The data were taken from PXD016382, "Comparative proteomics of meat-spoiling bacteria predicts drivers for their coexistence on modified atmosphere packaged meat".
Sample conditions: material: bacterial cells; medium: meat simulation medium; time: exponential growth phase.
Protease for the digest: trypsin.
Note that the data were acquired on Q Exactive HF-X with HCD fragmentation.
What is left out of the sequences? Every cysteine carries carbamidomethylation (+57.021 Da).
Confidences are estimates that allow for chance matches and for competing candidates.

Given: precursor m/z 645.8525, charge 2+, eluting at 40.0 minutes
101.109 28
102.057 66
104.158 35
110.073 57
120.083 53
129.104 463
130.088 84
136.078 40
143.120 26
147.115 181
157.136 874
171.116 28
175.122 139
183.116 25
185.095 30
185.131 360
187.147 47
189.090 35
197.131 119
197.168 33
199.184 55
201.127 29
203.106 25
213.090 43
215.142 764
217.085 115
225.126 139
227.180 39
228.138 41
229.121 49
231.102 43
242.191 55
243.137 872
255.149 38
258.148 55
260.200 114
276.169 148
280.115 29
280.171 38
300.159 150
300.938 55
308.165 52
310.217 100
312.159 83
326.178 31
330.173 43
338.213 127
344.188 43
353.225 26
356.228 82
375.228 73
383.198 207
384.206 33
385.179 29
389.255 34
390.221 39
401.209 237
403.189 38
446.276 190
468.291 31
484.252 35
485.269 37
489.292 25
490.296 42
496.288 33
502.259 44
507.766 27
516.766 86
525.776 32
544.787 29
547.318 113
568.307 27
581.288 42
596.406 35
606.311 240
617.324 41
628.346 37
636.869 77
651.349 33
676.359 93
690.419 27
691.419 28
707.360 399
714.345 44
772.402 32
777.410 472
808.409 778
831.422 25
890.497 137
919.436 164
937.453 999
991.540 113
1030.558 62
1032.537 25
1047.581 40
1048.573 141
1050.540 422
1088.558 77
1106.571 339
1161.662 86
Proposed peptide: AIDTITETAVEK
How sure: 99%
Runners-up: none in contention
PTMs: none | Calculated monoisotopic mass: 1289.6715 Da | From protein: Trigger factor (tig, A0A4R9CHU2) | Protein positions: 415-426 | Precursor neutral mass: 1289.690 Da | Residues the ladder does not order: A1-I2, T8-A9, V10-E11
Labelled peaks:
101.109,immonium K
102.057,immonium E
129.104,y1-18
130.088,y1-17
147.115,y1
157.136,a2
185.131,b2
258.148,y2-18
300.159,b3
326.178,ITE-18 internal
330.173,y6-17(2+)
344.188,ITE internal
375.228,y3
383.198,b4-18
401.209,b4
403.189,TETA internal
496.288,b5-18
544.787,y10-18(2+)
547.318,y5
676.359,y6
777.410,y7
890.497,y8
991.540,y9
1088.558,y10-18
1106.571,y10